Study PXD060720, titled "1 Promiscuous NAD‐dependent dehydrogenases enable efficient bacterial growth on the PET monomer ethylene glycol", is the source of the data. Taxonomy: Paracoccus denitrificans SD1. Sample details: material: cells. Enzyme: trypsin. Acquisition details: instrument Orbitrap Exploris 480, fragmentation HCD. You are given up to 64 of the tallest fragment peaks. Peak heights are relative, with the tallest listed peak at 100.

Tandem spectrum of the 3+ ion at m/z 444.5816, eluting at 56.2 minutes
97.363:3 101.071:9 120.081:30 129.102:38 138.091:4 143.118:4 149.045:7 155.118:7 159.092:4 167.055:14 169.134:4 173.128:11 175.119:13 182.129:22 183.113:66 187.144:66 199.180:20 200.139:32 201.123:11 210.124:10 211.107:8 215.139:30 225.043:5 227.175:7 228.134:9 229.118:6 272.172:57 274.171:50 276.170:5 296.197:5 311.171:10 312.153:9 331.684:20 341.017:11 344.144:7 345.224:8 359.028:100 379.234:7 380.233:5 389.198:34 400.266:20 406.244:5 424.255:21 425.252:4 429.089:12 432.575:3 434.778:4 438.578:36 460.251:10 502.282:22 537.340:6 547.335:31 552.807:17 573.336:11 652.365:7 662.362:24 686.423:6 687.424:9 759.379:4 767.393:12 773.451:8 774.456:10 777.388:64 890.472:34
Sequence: QVTLIDDFKPR (confidence 0.99)
Mods: none; Calculated monoisotopic mass: 1330.7245 Da; Precursor error: -1.1 ppm; Intensity explained: 64%; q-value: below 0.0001; From protein: Phenylacetate-coenzyme A ligase (Pden_4801, A1BBG8); Residues: 173-183; Precursor neutral mass: 1330.723 Da; Stretches of unproven order: Q1-V2
Peak annotations: int(TL-CO) (187.144), y_6 (777.388), y_2 (272.172), y_4 2+ (274.171), precursor-H2O 3+ (438.578), y_6 2+ (389.198), y_7 (890.472), a_2 (200.139), y_4 (547.335), int(TL) (215.139), immonium F (120.081), y_5 (662.362), y_8 2+ (502.282), b_4-H2O (424.255), y_5 2+ (331.684), y_3 (400.266), int(LI-CO) (199.180), y_9 2+ (552.807), y_1 (175.119), b_7-H2O (767.393), b_3-H2O (311.171), b_2-H2O (210.124), a_1 (101.071), b_2 (228.134), b_3-NH3 (312.153), b_2-NH3 (211.107), int(IDD) (344.144), int(LI) (227.175), b_6-H2O (652.365), b_5-H2O (537.340), int(ID) (229.118), int(FK) (276.170), y_6-H2O (759.379)
Apparently also in the isolation window: LSIIDAVR, 2+, precursor 443.77. Ions: b_2 (201.123), y_3 (345.224), y_4 (460.251), y_5 (573.336), y_6 (686.423), y_7 (773.451)